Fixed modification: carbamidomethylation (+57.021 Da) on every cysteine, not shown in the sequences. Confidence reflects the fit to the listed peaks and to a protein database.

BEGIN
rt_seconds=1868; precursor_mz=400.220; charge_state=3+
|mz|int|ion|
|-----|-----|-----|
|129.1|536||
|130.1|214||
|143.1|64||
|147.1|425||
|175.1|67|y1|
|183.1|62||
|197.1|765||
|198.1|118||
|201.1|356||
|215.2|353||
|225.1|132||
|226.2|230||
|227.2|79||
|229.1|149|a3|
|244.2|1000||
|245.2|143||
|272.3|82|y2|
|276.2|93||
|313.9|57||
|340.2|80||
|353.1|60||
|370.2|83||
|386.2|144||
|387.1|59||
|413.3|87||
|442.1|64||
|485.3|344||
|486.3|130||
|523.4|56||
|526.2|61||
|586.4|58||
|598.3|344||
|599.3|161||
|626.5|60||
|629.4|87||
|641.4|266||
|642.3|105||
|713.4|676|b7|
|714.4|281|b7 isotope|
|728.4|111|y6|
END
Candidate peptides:
* ANADVEIITPR, 60%

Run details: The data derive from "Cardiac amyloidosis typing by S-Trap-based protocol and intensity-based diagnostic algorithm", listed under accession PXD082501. The sample analysed here came from Homo sapiens. The study proposes an S-Trap-based microproteomics workflow on laser-capture microdissected Congo-red-positive areas of endomyocardial biopsies, with an intensity-based scoring algorithm for amyloid typing. Mass spectrometry typing was compared with immunohistochemistry and clinical data in patients with cardiac amyloidosis and inconclusive immunohistochemistry or atypical phenotype. The sample: material: endomyocardial biopsy, amyloid-rich microdissected area; clinical group: cardiac amyloidosis; extract: S-Trap tryptic digest. Digestion enzyme: trypsin. MS/MS on Orbitrap Fusion, fragmentation by HCD. The fragment scans are low resolution (about ±0.5 m/z).